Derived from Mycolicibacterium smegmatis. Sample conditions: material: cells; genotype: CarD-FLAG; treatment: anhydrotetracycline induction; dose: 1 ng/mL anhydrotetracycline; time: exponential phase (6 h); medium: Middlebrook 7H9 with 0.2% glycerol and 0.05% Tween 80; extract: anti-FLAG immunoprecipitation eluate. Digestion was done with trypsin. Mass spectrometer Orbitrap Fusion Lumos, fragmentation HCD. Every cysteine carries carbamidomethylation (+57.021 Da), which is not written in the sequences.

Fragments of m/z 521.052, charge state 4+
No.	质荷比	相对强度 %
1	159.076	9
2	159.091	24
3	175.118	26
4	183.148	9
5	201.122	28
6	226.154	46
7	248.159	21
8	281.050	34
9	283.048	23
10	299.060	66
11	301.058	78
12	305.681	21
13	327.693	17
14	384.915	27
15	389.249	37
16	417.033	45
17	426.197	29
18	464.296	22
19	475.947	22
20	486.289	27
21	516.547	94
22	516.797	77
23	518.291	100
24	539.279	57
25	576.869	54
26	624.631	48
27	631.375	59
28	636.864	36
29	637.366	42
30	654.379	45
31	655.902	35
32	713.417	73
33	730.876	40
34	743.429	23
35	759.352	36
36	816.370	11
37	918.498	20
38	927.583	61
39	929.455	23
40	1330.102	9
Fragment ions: 248.159 -> y2 +TK, 927.583 -> y8, 464.296 -> y8^2+, 576.869 -> y10^2+ +PK, 384.915 -> y10^3+, 655.902 -> y12^2+ +SA, 713.417 -> y13^2+ +D, 475.947 -> y13^3+, 929.455 -> b9, 426.197 -> b4-H2O, 539.279 -> b5-H2O, 516.547 -> precursor-H2O^4+, 516.797 -> precursor-NH3^4+
Sequence: EAKDLVDSAPKPLLEKVTK
Posterior probability: 90%
Other candidates: none found
Elemental formula: C93H161N23O30 | Intensity explained: 38% | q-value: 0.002 | Protein match: Large ribosomal subunit protein bL12 (rplL, I7G5C1) | Protein positions: 92-110